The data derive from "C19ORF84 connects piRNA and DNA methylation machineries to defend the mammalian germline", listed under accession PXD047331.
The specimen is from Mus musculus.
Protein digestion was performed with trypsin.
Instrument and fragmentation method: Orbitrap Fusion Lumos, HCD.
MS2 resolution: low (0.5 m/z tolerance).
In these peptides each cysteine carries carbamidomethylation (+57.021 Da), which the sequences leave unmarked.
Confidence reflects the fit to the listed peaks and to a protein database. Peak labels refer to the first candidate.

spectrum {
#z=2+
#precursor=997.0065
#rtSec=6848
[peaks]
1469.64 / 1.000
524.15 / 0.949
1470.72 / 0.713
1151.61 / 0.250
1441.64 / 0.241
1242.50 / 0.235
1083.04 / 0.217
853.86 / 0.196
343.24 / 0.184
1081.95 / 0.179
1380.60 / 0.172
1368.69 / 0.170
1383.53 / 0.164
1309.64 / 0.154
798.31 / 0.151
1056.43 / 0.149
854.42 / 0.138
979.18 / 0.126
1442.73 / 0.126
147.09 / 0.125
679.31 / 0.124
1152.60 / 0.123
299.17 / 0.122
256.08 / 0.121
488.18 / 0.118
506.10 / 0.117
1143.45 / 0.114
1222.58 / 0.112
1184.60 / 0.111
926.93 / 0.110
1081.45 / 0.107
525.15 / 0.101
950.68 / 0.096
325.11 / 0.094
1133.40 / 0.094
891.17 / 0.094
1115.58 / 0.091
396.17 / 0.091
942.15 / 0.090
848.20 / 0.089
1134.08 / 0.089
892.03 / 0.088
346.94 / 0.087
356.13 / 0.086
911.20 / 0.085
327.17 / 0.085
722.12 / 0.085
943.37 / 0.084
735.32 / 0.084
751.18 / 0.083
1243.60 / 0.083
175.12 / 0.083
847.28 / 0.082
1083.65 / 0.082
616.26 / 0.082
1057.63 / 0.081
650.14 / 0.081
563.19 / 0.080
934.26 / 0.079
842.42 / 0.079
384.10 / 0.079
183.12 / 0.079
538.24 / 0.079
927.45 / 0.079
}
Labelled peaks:
- 356.13: y3+
- 524.15: y5+
- 751.18: y8+
- 1151.61: y12+
- 679.31: b6+
- 842.42: b7+
- 943.37: b8+
- 1056.43: b9+
- 1143.45: b10+
- 1242.50: b11+
- 1469.64: b14+
- 735.32: b14++
- 506.10: y5-H2O+
- 183.12: b2-H2O+
- 563.19: b10-H2O++
- 1441.64: a14+
- 525.15: y5+ iso1
- 1152.60: y12+ iso1
- 1243.60: b11+ iso1
- 1470.72: b14+ iso1
Top hit: AERPQPYTLSVGGLPASSY 99%
Formula: C89H137N23O29
Precursor error: +1.6 ppm
Backbone bonds with an ion: 8 of 18
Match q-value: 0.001
Neutral mass: 1991.998 Da
Termini: one end was not made by the enzyme
Residues whose order the peaks leave open: A1-P6, G12-L14, P15-A16, S17-Y19